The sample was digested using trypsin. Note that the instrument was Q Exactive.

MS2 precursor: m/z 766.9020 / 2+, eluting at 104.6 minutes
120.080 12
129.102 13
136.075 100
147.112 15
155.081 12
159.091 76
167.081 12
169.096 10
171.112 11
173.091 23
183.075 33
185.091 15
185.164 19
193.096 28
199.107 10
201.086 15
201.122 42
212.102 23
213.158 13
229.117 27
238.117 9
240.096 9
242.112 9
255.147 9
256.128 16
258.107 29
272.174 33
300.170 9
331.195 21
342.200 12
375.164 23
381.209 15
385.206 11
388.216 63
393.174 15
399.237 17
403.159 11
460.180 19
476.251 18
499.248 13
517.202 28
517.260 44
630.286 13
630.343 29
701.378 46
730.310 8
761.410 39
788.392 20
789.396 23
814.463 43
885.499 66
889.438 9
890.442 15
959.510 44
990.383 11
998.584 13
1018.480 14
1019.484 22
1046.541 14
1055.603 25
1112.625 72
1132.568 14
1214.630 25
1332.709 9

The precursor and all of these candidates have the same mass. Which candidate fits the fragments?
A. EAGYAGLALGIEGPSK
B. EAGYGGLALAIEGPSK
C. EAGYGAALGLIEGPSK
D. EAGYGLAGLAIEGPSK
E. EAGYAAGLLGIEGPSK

Pick B, EAGYGGLALAIEGPSK. Number of matched b and y ions: 9 for A, 14 for B, 10 for C, 12 for D and 9 for E.

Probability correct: 99%
Assigned peaks:
129.102: y1-H2O
136.075: immonium Y
147.112: y1
155.081: internal GP
167.081: internal PS-H2O
171.112: internal GL
173.091: a2
183.075: b2-H2O
185.091: internal PS
201.086: b2
240.096: b3-H2O
242.112: internal GPS
258.107: b3
331.195: y3
388.216: y4
403.159: b4-H2O
460.180: b5-H2O
499.248: y5-H2O
517.202: b6-H2O
517.260: y5
630.286: b7-H2O
630.343: y6
701.378: y7
814.463: y8
885.499: y9
998.584: y10
1055.603: y11
1112.625: y12
1332.709: y14